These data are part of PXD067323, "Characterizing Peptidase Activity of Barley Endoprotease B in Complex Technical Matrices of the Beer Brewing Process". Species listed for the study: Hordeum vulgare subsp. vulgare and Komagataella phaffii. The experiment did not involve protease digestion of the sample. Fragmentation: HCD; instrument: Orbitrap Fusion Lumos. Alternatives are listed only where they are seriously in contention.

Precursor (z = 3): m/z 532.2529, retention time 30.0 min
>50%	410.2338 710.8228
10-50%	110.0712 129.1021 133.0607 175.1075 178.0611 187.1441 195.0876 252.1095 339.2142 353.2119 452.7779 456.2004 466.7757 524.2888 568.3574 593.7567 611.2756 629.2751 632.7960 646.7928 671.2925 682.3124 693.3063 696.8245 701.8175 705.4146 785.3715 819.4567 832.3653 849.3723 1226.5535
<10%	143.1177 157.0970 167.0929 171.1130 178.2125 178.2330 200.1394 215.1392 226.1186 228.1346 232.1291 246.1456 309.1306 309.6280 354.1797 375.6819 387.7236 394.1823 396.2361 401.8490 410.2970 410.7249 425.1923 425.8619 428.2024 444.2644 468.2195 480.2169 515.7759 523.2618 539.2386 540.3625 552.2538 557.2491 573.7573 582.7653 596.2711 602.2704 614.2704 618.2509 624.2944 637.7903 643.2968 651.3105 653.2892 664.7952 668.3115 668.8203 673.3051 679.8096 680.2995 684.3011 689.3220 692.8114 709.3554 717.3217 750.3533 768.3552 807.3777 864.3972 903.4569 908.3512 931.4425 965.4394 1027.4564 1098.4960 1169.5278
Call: GHGGFTGGPTGTHGAAGVG [almost certain, 99%]
PTMs: none | Formula: C67H99N23O23 | Calculated mass: 1593.7284 Da | Share of listed intensity explained: 34% | Bonds covered: 13 of 18 | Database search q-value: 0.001 | Order taken from the database: G1-H2, P9-T12, V18-G19
Peak assignments:
110.0712: imm H
157.0970: y2-H2O
167.0929: a2
175.1075: y2
195.0876: b2
228.1346: internal AGV
232.1291: y3
252.1095: b3
309.1306: b4
428.2024: a5
456.2004: b5
539.2386: b6-H2O
557.2491: b6
573.7573: b13-H2O 2+
582.7653: b13 2+
602.2704: b14-H2O 2+
611.2756: b14 2+
614.2704: b7
637.7903: b15-H2O 2+
643.2968: a8
646.7928: b15 2+
653.2892: b8-H2O
671.2925: b8
673.3051: b16-H2O 2+
682.3124: b16 2+
701.8175: b17-H2O 2+
710.8228: b17 2+
1027.4564: b12